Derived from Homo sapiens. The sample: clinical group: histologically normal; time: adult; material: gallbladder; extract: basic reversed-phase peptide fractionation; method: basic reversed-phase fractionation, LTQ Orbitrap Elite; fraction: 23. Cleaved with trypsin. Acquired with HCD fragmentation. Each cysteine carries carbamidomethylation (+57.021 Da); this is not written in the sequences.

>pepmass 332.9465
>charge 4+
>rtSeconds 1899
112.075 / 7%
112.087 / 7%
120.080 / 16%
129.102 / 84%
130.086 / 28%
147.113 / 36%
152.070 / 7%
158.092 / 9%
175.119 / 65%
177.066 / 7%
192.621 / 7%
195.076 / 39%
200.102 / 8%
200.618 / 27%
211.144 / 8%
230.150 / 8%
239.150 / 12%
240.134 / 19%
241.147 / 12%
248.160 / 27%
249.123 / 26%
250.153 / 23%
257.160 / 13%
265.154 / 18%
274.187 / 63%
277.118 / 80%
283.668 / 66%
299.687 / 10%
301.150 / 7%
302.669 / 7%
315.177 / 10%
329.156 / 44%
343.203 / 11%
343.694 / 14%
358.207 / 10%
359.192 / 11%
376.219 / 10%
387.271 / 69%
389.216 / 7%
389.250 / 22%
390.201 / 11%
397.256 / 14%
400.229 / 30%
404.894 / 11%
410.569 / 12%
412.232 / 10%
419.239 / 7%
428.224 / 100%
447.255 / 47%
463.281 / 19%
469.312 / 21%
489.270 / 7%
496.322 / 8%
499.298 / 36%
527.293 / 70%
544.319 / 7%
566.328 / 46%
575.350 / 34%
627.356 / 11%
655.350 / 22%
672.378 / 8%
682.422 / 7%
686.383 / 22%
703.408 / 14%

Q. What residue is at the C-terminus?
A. Lysine (K).

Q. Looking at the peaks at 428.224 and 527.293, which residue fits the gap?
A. The gap equals 99.069 and corresponds to valine (V), which has a residue mass of 99.068.

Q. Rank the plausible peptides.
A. VGRDVVQKAQTK [near certain, 99%]

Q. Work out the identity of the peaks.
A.
- 112.087: immonium R-NH3
- 129.102: a2
- 130.086: y1-NH3
- 147.113: y1
- 230.150: y2-H2O
- 248.160: y2
- 301.150: int AQT
- 329.156: int GRD
- 343.203: y6-H2O^2
- 343.694: y6-NH3^2
- 358.207: y3-H2O
- 359.192: y3-NH3
- 376.219: y3
- 400.229: a4
- 410.569: y11^3
- 428.224: b4
- 447.255: y4
- 499.298: a5
- 527.293: b5
- 575.350: y5
- 686.383: y6-NH3
- 703.408: y6

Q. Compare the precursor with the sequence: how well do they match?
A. The theoretical m/z is 332.9466, which gives an error of -0.2 ppm.

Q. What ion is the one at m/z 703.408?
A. m/z 703.408 is assigned as y6, that is, the last 6 residues (QKAQTK), charge 1+.

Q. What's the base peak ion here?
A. The peak at m/z 428.224 comes from b4, that is, the first 4 residues (VGRD), charge 1+.